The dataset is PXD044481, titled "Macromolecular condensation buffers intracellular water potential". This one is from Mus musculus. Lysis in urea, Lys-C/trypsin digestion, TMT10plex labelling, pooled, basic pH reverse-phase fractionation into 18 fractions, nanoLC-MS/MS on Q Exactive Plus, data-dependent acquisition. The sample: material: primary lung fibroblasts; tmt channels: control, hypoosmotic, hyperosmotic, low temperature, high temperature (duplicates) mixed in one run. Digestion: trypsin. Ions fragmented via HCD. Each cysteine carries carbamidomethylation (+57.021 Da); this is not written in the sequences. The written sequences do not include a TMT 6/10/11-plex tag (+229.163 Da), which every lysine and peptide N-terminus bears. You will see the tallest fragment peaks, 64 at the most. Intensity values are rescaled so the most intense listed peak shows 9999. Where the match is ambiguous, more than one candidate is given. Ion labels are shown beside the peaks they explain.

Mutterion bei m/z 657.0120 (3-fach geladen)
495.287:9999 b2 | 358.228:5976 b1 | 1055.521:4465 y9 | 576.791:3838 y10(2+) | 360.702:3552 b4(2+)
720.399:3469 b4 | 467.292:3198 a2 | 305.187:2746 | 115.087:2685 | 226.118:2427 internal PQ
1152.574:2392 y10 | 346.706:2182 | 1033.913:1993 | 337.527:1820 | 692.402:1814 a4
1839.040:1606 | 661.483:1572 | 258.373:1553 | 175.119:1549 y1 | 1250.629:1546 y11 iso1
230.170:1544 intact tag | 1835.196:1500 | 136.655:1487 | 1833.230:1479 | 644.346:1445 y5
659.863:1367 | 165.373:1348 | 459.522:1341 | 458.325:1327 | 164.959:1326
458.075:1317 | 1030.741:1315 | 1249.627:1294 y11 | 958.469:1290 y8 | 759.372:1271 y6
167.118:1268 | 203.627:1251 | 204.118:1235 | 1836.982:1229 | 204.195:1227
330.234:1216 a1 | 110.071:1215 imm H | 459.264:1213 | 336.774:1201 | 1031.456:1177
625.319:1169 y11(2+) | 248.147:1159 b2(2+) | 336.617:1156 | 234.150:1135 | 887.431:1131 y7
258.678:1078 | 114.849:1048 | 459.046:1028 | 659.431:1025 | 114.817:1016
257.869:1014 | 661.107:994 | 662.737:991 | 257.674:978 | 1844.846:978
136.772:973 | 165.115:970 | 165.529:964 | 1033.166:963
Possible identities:
- QHPQPPPAQN[Deamidated]QNQVR [fairly confident]
Modified residues: deamidation on N10
Elemental formula: C81[13C]4H134N27[15N]O26
Precursor error: +0.7 ppm
Organism: Mus musculus
Neutral mass: 1968.014 Da